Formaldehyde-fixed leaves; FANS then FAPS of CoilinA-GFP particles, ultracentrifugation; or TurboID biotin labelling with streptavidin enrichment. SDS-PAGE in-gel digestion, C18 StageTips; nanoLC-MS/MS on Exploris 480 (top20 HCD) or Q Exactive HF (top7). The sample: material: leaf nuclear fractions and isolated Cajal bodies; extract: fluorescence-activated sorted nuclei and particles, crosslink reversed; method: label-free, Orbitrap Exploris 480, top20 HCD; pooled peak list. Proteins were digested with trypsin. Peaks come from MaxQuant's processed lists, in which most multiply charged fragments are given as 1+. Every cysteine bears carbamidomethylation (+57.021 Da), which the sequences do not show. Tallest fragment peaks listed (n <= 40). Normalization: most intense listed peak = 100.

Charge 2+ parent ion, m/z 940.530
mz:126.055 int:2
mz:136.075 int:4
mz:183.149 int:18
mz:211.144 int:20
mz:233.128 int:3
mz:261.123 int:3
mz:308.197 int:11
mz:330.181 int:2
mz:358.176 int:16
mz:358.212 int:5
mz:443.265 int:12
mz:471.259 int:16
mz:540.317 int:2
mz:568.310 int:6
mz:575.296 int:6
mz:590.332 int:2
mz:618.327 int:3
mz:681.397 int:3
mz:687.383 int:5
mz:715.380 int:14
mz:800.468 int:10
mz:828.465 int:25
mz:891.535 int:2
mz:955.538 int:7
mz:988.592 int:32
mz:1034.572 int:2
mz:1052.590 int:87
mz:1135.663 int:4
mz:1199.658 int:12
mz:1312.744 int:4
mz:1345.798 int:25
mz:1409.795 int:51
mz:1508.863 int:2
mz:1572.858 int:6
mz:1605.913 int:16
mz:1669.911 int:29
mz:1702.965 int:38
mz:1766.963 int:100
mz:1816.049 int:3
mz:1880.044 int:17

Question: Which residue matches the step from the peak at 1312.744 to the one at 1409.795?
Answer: The difference is 97.051, which corresponds to proline (P), residue mass 97.053.

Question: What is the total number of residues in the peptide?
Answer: Length: 17 residues.

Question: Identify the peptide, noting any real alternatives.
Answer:
1. LPPYPLFPPGLIPGM[Oxidation]VR [near certain, 98%]

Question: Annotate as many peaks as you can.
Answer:
imm(Y) 136.075
a2 183.149
b2 211.144
internal PY-CO 233.128
internal PY 261.123
b3 308.197
internal PPY 358.176
internal PLF 358.212
a4 443.265
b4 471.259
a5 540.317
b5 568.310
y5 575.296
internal PYPLF 618.327
b6 681.397
internal PPYPLF 715.380
a7 800.468
b7 828.465
y9-CH4SO 891.535
y9 955.538
y10-CH4SO 988.592
y10 1052.590
y11-CH4SO 1135.663
y11 1199.658
y12 1312.744
y13-CH4SO 1345.798
y13 1409.795
y14-CH4SO 1508.863
y14 1572.858
y15-CH4SO 1605.913
y15 1669.911
y16-CH4SO 1702.965
y16 1766.963
parent 1880.044